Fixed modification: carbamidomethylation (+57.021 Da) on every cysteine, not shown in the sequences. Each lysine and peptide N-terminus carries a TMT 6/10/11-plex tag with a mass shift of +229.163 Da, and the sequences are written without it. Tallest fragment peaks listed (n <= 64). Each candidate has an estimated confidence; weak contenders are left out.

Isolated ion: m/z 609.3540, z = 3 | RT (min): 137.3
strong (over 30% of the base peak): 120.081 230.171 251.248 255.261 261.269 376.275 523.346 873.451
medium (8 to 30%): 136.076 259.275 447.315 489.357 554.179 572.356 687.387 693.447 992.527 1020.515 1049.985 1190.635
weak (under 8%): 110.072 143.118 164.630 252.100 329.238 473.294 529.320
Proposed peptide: VGSVDADFLGLFK 99%
PTMs: only the fixed ones | Formula: C80[13C]8H138N16[15N]2O23 | Mass error: +0.6 ppm | Matched intensity: 62% | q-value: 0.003 | Order not fixed by the main ion series: G2-S3, A6-D7
Annotation: 120.08 (imm. F), 230.17 (tag ion), 329.24 (b1), 376.28 (y1), 473.29 (b3), 523.35 (y2), 572.36 (b4), 687.39 (b5), 693.45 (y4), 873.45 (b7), 992.53 (a8), 1020.52 (b8), 1190.64 (b10)

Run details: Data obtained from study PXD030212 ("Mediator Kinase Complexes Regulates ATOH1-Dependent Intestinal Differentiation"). The sample was prepared from Mus musculus. For digestion, trypsin was used. The peptides were measured on Orbitrap Exploris 480.